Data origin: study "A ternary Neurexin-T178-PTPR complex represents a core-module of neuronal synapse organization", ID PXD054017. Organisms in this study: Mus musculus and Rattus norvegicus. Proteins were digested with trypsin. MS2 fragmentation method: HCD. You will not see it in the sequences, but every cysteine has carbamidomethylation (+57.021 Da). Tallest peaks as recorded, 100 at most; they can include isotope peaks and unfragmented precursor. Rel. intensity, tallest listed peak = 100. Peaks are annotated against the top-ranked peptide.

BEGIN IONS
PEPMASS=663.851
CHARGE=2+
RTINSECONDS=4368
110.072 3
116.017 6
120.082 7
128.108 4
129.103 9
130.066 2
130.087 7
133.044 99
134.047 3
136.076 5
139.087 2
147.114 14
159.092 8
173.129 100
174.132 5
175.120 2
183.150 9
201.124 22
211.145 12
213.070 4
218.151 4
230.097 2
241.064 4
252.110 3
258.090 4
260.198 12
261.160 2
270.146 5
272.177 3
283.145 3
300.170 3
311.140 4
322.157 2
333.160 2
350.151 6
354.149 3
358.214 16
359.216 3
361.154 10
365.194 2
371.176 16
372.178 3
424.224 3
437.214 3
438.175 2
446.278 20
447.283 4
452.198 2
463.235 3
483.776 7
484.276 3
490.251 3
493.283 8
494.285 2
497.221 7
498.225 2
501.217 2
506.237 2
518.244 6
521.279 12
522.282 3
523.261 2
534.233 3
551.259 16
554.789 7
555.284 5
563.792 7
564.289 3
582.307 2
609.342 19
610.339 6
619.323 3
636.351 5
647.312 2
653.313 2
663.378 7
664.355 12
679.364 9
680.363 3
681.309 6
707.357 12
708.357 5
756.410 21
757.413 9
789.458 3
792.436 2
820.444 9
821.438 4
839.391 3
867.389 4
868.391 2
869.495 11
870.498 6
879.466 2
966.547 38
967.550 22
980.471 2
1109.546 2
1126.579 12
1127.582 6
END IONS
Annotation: 147.114 y1+, 260.198 y2+, 446.278 y3+, 609.342 y4+, 756.410 y5+, 869.495 y6+, 966.547 y7+, 483.776 y7++, 1126.579 y8+, 563.792 y8++, 201.124 b2+, 361.154 b3+, 129.103 y1-H2O+, 130.087 y1-NH3+, 1109.546 y8-NH3+, 555.284 y8-NH3++, 173.129 a2+, 333.160 a3+, 183.150 internal PL-CO, 211.145 internal PL, 230.097 internal CP-CO, 258.090 internal CP, 261.160 internal LF, 272.177 internal WL-CO, 283.145 internal FY-CO, 300.170 internal WL, 311.140 internal FY, 322.157 internal YW-CO, 350.151 internal YW, 358.214 internal PLF, 371.176 internal ICP, 424.224 internal LFY, 463.235 internal YWL, 497.221 internal FYW, 518.244 internal CPLF, 521.279 internal PLFY, 707.357 internal PLFYW, 820.444 internal PLFYWL, 120.082 imm(F), 133.044 imm(C(cam)), 136.076 imm(Y), 159.092 imm(W), 134.047 imm(C(cam)) M+1, 174.132 a2+ M+1, 359.216 internal PLF M+1, 372.178 internal ICP M+1, 447.283 y3+ M+1, 484.276 y7++ M+1, 498.225 internal FYW M+1, 522.282 internal PLFY M+1, 564.289 y8++ M+1, 708.357 internal PLFYW M+1, 757.413 y5+ M+1, 870.498 y6+ M+1, 967.550 y7+ M+1, 1127.582 y8+ M+1
Peptide matches:
#1 SICPLFYWLK [very strong, 99%]
Monoisotopic mass: 1325.6842 Da; Intensity explained: 79%; Bond coverage: 8 of 9; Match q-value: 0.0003; Precursor neutral mass: 1325.687 Da; Residues whose order the peaks leave open: S1-I2